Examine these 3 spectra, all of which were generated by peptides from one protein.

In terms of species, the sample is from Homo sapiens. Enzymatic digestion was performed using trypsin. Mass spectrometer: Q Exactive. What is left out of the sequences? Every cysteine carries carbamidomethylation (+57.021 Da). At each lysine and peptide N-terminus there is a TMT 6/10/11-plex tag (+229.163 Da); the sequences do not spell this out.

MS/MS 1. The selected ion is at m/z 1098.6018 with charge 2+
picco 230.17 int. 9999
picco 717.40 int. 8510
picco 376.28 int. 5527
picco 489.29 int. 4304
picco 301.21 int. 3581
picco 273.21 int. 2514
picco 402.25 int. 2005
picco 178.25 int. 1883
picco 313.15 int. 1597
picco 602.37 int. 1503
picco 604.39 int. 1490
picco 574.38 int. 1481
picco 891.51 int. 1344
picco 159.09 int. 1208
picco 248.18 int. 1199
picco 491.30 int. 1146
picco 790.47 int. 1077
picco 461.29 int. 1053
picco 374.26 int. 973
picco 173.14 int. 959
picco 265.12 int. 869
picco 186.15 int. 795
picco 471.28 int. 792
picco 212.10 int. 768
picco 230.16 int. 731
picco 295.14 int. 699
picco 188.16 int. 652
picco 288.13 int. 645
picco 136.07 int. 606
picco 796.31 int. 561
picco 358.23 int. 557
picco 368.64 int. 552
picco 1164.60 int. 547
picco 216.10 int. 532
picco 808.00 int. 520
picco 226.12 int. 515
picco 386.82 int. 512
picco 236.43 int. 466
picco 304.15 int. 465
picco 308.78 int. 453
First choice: ATSIDPNTYITWIDK [confident, 99%]
Interpreted peaks: 230.17 [tag ion], 717.40 [b5], 376.28 [y1], 489.29 [b3], 301.21 [b1], 273.21 [a1], 402.25 [b2], 313.15 [int(PNT)], 602.37 [b4], 604.39 [y3], 574.38 [a4], 891.51 [y5], 491.30 [y2], 790.47 [y4], 461.29 [a3], 374.26 [a2], 265.12 [int(TY)], 471.28 [b3-H2O], 212.10 [int(PN)], 295.14 [int(PNT-H2O)], 288.13 [int(TW)], 216.10 [int(NT)]

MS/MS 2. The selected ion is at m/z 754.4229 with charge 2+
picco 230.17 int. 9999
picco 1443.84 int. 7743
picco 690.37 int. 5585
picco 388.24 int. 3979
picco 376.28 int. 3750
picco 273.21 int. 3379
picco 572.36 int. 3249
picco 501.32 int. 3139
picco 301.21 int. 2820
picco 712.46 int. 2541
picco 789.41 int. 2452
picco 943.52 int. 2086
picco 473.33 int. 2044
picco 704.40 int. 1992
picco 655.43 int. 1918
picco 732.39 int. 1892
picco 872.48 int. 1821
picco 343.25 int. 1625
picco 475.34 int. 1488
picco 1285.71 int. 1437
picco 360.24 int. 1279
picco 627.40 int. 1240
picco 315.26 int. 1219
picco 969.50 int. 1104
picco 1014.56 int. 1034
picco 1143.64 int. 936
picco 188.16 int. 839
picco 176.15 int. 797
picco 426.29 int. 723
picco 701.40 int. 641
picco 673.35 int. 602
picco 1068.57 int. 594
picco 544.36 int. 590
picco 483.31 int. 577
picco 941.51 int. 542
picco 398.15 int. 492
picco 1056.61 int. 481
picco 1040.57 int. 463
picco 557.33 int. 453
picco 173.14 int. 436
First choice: ASLACGPM[Oxidation]VK [confident, 99%]
Interpreted peaks: 230.17 [tag ion], 388.24 [b2], 376.28 [y1], 273.21 [a1], 572.36 [b4], 501.32 [b3], 301.21 [b1], 712.46 [y5-CH4SO], 789.41 [b6], 943.52 [y7-CH4SO], 473.33 [a3], 704.40 [a5], 655.43 [y4-CH4SO], 732.39 [b5], 872.48 [y6-CH4SO], 475.34 [y2], 360.24 [a2], 969.50 [b8-CH4SO], 1143.64 [y9-CH4SO], 1068.57 [b9-CH4SO], 544.36 [a4], 483.31 [b3-H2O], 1056.61 [y8-CH4SO]

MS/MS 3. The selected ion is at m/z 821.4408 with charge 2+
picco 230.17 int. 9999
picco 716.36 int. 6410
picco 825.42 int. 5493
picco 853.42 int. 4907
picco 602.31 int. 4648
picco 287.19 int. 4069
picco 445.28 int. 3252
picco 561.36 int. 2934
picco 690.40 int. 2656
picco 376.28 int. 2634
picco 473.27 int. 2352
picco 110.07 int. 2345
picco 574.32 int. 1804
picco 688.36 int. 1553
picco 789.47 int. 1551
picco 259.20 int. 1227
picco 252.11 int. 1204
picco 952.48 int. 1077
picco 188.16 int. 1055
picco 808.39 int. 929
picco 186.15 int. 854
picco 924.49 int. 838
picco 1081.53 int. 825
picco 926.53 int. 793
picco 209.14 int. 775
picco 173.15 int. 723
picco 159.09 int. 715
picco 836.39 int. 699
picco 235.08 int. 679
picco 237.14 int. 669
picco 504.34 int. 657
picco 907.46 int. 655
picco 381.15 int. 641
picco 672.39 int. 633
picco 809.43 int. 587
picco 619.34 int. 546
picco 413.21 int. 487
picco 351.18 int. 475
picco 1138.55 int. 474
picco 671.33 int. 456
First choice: GWENHVEGQK [confident, 99%]
Interpreted peaks: 230.17 [tag ion], 716.36 [b4], 825.42 [a5], 853.42 [b5], 602.31 [b3], 287.19 [b1], 445.28 [a2], 561.36 [y3], 690.40 [y4], 376.28 [y1], 473.27 [b2], 110.07 [imm. H], 574.32 [a3], 688.36 [a4], 789.47 [y5], 259.20 [a1], 252.11 [int(NH)], 952.48 [b6], 924.49 [a6], 1081.53 [b7], 926.53 [y6], 209.14 [int(HV-CO)], 159.09 [imm. W], 836.39 [b5-NH3], 237.14 [int(HV)], 504.34 [y2], 381.15 [int(ENH)], 672.39 [y4-H2O], 351.18 [int(NHV)], 1138.55 [b8]

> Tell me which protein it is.
Cytoplasmic dynein 1 heavy chain 1 (DYNC1H1, Q14204).